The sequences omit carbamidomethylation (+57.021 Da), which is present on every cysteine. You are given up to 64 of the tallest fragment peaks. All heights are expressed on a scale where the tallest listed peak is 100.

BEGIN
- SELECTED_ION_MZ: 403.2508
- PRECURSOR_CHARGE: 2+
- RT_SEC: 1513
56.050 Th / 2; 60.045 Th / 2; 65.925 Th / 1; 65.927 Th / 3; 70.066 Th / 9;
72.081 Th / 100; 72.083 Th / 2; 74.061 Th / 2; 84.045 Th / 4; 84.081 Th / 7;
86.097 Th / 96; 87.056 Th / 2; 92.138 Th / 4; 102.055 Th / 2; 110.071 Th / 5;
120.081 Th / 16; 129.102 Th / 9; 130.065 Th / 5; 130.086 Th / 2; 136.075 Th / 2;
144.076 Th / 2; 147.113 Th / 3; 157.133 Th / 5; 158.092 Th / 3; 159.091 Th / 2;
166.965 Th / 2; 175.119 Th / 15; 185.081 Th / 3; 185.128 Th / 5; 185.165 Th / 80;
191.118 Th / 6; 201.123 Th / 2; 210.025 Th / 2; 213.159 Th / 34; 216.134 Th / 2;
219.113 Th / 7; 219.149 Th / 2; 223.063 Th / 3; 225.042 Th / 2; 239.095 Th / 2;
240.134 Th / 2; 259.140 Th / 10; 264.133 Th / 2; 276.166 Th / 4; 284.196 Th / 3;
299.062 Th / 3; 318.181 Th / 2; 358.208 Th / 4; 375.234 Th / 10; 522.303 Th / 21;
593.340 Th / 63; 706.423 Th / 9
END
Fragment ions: 175.119 [y1], 276.166 [y2], 375.234 [y3], 522.303 [y4], 593.340 [y5], 706.423 [y6], 213.159 [b2], 284.196 [b3], 158.092 [y1-NH3], 259.140 [y2-NH3], 358.208 [y3-NH3], 185.165 [a2], 157.133 [LA-CO internal], 185.128 [LA internal], 191.118 [AF-CO internal], 201.123 [VT internal], 219.113 [AF internal], 318.181 [AFV internal], 72.081 [immonium V], 74.061 [immonium T], 86.097 [immonium L/I], 120.081 [immonium F]
Best candidate: VLAFVTR (99%)
Mods: none
Formula: C38H64N10O9
Bond coverage: 6 of 6
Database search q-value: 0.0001
Residues the ladder does not order: none

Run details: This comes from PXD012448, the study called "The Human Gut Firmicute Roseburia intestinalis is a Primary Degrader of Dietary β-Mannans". Species: Roseburia intestinalis L1-82. The sample: strain: L1-82; genome: PRJNA30005; medium: YCFA with 0.5% glucose; time: mid-exponential phase. Digestion was done with trypsin. Spectra were acquired by HCD fragmentation; the instrument was Q Exactive.